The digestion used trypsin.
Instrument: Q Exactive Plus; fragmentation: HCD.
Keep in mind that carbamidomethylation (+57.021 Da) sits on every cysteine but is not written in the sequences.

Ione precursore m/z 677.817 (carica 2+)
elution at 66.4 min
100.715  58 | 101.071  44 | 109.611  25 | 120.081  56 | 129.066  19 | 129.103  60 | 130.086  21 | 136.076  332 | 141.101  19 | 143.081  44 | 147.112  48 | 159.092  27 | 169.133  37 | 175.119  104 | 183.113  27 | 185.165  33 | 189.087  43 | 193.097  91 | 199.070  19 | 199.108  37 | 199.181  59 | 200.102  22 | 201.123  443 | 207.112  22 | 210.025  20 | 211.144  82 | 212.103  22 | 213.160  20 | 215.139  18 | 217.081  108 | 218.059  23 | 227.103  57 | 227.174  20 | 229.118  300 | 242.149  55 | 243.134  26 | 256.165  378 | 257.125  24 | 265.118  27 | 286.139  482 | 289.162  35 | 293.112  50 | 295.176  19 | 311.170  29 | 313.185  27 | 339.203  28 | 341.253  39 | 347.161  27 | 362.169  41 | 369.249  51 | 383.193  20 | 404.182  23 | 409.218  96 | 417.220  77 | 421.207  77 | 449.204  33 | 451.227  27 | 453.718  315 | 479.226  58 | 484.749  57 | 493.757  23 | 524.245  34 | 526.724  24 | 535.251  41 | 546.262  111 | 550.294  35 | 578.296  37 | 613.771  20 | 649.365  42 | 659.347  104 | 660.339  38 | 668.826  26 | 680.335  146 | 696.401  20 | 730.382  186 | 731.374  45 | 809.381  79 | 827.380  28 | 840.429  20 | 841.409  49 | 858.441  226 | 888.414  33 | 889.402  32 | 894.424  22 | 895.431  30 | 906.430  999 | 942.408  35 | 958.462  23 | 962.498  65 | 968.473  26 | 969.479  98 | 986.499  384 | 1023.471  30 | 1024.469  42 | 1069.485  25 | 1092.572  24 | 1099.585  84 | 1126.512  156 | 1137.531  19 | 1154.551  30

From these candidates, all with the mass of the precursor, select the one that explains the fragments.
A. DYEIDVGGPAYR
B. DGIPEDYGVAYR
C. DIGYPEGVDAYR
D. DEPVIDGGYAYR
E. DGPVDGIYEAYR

The answer is C. Matched b and y ions: 2 for A, 6 for B, 13 for C, 2 for D and 2 for E.

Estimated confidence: very high
Explained peaks:
906.430	y8
286.139	b3
201.123	a2
136.076	imm(Y)
453.718	y8++
229.118	b2
1126.512	y10
680.335	y6
175.119	y1
409.218	y3
809.381	y7
421.207	a4
227.103	internal PE
535.251	y9++
199.108	internal PE-CO
524.245	y4
449.204	b4
888.414	y8-H2O
889.402	y8-NH3
1069.485	y9
383.193	internal PEGV
Probably co-isolated: AALIQQALEQNR (2+, m/z 677.88): b2 143.081, b3 256.165, y2 289.162, b4 369.249, y3 417.220, y4 546.262, y5 659.347, b7 696.401, y6 730.382, y7 858.441, y8 986.499, y9 1099.585